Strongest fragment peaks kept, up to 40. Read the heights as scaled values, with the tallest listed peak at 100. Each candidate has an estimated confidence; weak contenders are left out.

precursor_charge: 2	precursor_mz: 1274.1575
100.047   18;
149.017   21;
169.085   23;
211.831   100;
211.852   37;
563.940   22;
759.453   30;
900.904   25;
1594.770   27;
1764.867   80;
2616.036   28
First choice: LEIANEIGLSNYENIDKGNLTAR (0.60)
Explained peaks: y7 759.453 | y14 1594.770 | y16 1764.867

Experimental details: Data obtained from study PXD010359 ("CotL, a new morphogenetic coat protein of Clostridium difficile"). Source species: Clostridioides difficile 630. The sample: strain: 630; material: spores; extract: total spore proteins, urea 8 M. The proteins had been digested by trypsin. Fragmentation by HCD; spectra measured on Q Exactive HF.